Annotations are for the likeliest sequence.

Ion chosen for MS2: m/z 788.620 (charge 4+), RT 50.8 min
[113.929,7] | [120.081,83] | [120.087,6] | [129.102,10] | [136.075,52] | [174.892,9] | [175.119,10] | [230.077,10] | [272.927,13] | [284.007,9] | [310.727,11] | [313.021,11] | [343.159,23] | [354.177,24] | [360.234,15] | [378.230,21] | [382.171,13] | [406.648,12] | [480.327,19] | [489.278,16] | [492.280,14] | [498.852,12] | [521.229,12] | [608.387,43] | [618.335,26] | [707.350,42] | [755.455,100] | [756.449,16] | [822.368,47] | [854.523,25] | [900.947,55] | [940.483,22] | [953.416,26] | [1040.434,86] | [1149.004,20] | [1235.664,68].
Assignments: {"175.119": "y_1", "360.234": "y_3", "489.278": "y_4", "707.350": "y_6", "354.177": "y_6^2", "822.368": "y_7", "953.416": "y_8", "480.327": "b_4", "608.387": "b_5", "755.455": "b_6", "378.230": "b_6^2", "854.523": "b_7", "492.280": "b_8^2", "900.947": "b_16^2", "120.081": "imm F", "136.075": "imm Y"}
Likeliest peptide: RPIIQFVESGDDKNSNYFSMDSMEGKR via the M+1 peak
Reliability: 90%
Not ruled out: n/a
Formula: C134H208N38O46S2 | Cleavages seen: 12 of 26 | From protein: Tripartite motif-containing protein 29 (TRIM29, Q14134) | Taxon: Homo sapiens | Residues the ladder does not order: R1-I4, S9-N16, Y17-S19, S22-M23, G25-K26

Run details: The analysed material came from Homo sapiens. The peptides come from proteins digested with trypsin. The spectra were recorded with HCD fragmentation.